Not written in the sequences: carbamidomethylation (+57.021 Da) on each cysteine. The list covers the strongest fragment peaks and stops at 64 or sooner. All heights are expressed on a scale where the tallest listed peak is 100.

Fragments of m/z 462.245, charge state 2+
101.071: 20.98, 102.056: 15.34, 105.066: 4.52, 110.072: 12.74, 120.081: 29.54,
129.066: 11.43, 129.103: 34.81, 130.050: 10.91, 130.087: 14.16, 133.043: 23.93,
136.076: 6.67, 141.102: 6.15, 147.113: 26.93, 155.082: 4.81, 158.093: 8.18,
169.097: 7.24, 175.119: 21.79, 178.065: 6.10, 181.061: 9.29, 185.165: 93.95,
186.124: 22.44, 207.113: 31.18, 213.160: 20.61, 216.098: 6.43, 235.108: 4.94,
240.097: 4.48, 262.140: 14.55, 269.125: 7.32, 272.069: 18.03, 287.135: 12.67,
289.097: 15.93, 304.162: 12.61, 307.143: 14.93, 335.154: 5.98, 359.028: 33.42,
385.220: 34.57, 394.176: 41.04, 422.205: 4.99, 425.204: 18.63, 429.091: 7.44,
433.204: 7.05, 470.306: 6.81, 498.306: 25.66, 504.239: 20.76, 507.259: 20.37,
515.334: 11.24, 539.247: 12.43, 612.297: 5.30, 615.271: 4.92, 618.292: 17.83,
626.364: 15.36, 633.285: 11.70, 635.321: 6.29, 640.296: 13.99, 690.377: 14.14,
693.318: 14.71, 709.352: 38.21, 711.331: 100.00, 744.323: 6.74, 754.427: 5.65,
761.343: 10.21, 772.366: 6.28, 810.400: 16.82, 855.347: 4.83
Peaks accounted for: y1 +K = 147.113 | y2 +D = 262.140 | y3 +Y = 425.204 | y4 +N = 539.247 | y5 +T = 640.296 | y6 +A = 711.331 | y7 +V = 810.400 | b2 +LV = 213.160 | y1-H2O = 129.103 | y1-NH3 = 130.087 | y6-H2O = 693.318 | a2 = 185.165 | internal ATN-H2O = 269.125 | internal ATN = 287.135 | Y immonium = 136.076
Suggested sequence: LVATNYDK
Confidence in the match: 0.99
Molecular formula: C41H66N10O14
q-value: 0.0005
From protein: Translation initiation factor, putative (Tb05.26K5.1010, Q57ZT3)
Neutral mass: 922.475 Da
Stretches of unproven order: none

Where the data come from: Sample species: Trypanosoma brucei. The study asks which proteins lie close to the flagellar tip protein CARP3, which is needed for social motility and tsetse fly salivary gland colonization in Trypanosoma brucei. The sample: material: cells; time: bloodstream form. The digesting enzyme was trypsin. The experiment used Q Exactive as its mass spectrometer. The peak lists were processed by MaxQuant, which moves fragments of known charge to their 1+ m/z.